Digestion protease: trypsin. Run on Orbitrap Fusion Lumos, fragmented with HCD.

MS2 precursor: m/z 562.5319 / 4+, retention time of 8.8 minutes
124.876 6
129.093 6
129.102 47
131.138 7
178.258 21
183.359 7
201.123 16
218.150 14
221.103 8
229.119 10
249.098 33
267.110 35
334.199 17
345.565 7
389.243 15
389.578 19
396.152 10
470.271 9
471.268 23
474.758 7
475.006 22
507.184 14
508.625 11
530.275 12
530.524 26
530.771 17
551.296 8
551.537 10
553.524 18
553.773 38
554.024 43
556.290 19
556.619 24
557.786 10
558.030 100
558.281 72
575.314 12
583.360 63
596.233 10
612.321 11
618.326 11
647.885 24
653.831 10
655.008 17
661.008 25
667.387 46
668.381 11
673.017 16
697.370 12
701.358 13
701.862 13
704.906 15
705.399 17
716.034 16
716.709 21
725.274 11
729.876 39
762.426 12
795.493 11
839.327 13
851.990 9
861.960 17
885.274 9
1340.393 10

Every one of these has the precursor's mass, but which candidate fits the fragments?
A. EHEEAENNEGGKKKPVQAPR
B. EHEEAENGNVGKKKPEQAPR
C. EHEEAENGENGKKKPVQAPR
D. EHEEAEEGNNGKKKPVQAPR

Final answer: A, EHEEAENNEGGKKKPVQAPR. Match counts for b and y ions: 17 for A, 12 for B, 14 for C and 11 for D.

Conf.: 99%
Assignments: 249.098 -> b_2-H2O; 267.110 -> b_2; 334.199 -> y_6^2; 389.243 -> y_11^3; 389.578 -> y_11^3 isotope; 396.152 -> b_3; 470.271 -> y_13^3; 471.268 -> y_4; 507.184 -> b_4-H2O; 530.275 -> y_19^4; 530.524 -> y_19^4 isotope; 530.771 -> y_19^4 2nd isotope; 551.296 -> y_15^3; 558.030 -> parent-H2O^4; 558.281 -> parent-NH3^4; 583.360 -> y_11^2; 596.233 -> b_5; 647.885 -> y_12^2; 661.008 -> y_18^3; 667.387 -> y_6; 704.906 -> y_13^2; 725.274 -> b_6; 795.493 -> y_7; 839.327 -> b_7; 861.960 -> y_16^2